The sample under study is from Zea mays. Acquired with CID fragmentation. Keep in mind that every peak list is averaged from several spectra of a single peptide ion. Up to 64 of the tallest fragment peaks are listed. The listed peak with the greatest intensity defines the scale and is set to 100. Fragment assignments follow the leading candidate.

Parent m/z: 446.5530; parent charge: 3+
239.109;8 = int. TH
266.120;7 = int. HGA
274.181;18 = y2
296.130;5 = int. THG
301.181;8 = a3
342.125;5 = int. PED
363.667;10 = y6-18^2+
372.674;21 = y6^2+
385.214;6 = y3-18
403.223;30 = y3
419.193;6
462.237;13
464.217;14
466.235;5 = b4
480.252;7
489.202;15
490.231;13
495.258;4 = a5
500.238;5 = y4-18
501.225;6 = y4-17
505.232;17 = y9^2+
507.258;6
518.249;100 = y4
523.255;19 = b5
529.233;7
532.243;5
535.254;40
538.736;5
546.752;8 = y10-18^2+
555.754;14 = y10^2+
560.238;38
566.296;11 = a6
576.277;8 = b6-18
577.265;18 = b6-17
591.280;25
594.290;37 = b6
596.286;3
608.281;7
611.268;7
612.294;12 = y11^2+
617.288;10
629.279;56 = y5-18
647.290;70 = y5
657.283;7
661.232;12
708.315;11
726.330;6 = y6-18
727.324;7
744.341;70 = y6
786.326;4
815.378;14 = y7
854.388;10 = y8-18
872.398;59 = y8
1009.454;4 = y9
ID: NLTHGAPEDEVR
Confidence: high, 99%
Mods: none
Chemical formula: C55H88N18O21
Share of listed intensity explained: 72%